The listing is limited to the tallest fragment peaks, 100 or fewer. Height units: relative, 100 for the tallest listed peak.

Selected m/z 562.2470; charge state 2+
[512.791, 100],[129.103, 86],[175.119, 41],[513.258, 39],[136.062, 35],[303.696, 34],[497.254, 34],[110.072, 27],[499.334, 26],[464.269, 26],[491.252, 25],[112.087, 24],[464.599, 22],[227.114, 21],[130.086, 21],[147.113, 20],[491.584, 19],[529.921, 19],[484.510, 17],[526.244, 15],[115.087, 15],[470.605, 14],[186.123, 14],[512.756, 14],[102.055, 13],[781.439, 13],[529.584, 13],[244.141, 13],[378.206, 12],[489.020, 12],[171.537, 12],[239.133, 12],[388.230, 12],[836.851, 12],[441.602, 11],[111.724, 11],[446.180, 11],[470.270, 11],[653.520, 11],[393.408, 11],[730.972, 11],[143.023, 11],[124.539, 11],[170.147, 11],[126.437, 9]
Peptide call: unassigned
Neutral mass: 1122.479 Da

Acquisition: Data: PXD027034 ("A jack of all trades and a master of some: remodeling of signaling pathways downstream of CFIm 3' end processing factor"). The sample is from Homo sapiens. Sample conditions: material: cultured cells (cell line). MS/MS acquired on Q Exactive HF.